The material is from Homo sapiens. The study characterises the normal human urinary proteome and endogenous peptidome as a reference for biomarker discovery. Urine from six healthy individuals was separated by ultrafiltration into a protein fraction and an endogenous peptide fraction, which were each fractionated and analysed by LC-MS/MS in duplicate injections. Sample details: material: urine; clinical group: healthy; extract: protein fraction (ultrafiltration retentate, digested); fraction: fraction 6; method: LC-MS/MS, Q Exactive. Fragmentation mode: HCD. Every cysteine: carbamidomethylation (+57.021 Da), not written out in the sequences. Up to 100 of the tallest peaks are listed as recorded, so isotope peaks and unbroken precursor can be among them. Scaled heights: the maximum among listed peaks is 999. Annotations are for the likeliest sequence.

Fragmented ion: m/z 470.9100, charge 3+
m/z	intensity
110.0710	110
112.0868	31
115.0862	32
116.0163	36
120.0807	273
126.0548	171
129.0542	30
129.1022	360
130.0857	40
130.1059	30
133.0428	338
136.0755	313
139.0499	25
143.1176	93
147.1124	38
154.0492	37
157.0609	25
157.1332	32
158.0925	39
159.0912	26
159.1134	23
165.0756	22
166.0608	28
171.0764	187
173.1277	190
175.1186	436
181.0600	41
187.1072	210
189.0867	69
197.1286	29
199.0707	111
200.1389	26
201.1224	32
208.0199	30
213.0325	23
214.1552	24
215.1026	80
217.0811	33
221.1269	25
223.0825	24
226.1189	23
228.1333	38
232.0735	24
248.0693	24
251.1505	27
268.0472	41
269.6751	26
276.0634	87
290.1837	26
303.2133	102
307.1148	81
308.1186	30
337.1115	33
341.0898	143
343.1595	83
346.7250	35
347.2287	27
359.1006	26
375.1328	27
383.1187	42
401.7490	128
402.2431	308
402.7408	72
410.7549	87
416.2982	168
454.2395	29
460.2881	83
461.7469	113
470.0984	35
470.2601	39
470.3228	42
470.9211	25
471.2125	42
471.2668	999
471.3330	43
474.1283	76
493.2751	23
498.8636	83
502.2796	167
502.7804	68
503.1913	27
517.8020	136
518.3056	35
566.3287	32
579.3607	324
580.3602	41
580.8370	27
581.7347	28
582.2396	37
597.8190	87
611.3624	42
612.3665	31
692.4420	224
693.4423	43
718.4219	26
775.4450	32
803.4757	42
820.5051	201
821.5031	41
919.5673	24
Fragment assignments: 112.09 (R-NH3 immonium) | 133.04 (C(cam) immonium) | 136.08 (Y immonium) | 158.09 (y1-NH3+) | 175.12 (y1+) | 189.09 (a2+) | 199.07 (b2-H2O+) | 200.14 (y3-NH3++) | 217.08 (b2+) | 290.18 (y4++) | 303.21 (y2+) | 343.16 (int. DVQ) | 346.73 (y5++) | 347.23 (y5++ M+1) | 359.10 (b3-H2O+) | 375.13 (int. CDV) | 402.24 (y6-NH3++) | 402.74 (y6-NH3++ M+1) | 410.75 (y6++) | 416.30 (y3+) | 460.29 (y7++) | 474.13 (b4-H2O+) | 503.19 (int. CDVQ) | 517.80 (y8++) | 518.31 (y8++ M+1) | 579.36 (y4+) | 580.36 (y4+ M+1) | 597.82 (y9++) | 692.44 (y5+) | 693.44 (y5+ M+1) | 803.48 (y6-NH3+) | 820.51 (y6+) | 821.50 (y6+ M+1) | 919.57 (y7+)
Best hit: ESCDVQLYIKR
Estimated probability: 0.90
Other contenders: none
PTMs: only the fixed ones; Precursor mass error: +7.7 ppm; Bond coverage: 9 of 10; Source protein: B- and T-lymphocyte attenuator (BTLA, Q7Z6A9); Location: 32-42; Taxon: Homo sapiens; Order taken from the database: E1-S2